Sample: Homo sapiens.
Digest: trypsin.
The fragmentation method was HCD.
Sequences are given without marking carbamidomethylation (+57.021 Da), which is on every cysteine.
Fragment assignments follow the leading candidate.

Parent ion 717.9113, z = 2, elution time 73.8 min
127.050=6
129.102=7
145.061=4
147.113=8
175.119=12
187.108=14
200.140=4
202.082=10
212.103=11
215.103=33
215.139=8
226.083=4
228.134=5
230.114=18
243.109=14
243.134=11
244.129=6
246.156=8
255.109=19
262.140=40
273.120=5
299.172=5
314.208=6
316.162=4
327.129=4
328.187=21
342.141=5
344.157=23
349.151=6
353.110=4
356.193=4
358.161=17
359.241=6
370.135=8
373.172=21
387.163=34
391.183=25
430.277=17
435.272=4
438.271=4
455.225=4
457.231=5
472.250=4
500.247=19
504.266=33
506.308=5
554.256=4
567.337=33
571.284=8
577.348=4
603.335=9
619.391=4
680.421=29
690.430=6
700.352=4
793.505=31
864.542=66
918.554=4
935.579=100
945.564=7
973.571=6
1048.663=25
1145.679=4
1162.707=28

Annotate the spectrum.
175.119 (y1), 246.156 (y2), 359.241 (y3), 430.277 (y4), 567.337 (y5), 680.421 (y6), 793.505 (y7), 864.542 (y8), 935.579 (y9), 1048.663 (y10), 1162.707 (y11), 145.061 (b1), 273.120 (b2), 387.163 (b3), 500.247 (b4), 571.284 (b5), 918.554 (y9-NH3), 1145.679 (y11-NH3), 255.109 (b2-H2O), 370.135 (b3-NH3), 554.256 (b5-NH3), 472.250 (a4), 200.140 (internal-NL-CO), 228.134 (internal-NL), 243.109 (internal-QN), 299.172 (internal-NLA), 356.193 (internal-QNL), 435.272 (internal-ALLH)

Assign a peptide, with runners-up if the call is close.
(+43.01)-TQNLAALLHAIAR
Match confidence: 0.99

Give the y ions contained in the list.
y1, y2, y3, y4, y5, y6, y7, y8, y9, y10 and y11.